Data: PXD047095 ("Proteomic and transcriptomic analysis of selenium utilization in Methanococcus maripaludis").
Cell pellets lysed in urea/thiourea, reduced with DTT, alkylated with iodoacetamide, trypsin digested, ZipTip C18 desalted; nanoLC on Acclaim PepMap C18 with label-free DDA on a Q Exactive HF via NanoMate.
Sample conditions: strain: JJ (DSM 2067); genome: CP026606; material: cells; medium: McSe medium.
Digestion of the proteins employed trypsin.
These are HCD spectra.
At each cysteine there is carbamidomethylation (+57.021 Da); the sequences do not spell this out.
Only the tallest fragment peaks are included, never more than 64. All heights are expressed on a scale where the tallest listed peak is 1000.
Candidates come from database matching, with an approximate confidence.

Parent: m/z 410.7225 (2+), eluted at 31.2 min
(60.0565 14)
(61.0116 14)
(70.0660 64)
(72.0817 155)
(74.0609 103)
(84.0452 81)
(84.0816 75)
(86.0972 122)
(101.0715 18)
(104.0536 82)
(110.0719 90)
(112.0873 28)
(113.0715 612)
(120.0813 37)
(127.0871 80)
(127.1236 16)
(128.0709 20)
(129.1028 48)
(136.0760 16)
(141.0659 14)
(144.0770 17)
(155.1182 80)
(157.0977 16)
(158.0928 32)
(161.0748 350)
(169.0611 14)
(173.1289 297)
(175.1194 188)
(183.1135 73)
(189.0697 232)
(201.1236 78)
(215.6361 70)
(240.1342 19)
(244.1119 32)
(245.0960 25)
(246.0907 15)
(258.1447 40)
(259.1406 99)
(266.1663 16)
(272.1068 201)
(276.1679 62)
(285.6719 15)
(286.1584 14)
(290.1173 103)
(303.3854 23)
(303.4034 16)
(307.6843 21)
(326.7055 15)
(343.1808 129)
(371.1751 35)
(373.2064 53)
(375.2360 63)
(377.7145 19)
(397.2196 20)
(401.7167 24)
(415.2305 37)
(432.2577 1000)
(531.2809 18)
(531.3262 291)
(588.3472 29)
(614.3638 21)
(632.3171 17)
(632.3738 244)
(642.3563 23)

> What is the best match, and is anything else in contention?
{"GMTVGVTR": "firm"}

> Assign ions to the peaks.
| m/z | ion |
|---|---|
| 72.08 | immonium V |
| 74.06 | immonium T |
| 104.05 | immonium M |
| 112.09 | immonium R-NH3 |
| 129.10 | int. VG-CO |
| 157.10 | int. VG |
| 158.09 | y1-NH3 |
| 161.07 | a2 |
| 173.13 | int. TV-CO |
| 175.12 | y1 |
| 183.11 | int. TV-H2O |
| 189.07 | b2 |
| 201.12 | int. TV |
| 240.13 | int. TVG-H2O |
| 258.14 | int. TVG |
| 259.14 | y2-NH3 |
| 266.17 | y5++ |
| 272.11 | b3-H2O |
| 276.17 | y2 |
| 290.12 | b3 |
| 307.68 | y6-H2O++ |
| 371.18 | b4-H2O |
| 373.21 | y7-H2O++ |
| 375.24 | y3 |
| 401.72 | p-H2O++ |
| 415.23 | y4-NH3 |
| 432.26 | y4 |
| 531.33 | y5 |
| 614.36 | y6-H2O |
| 632.37 | y6 |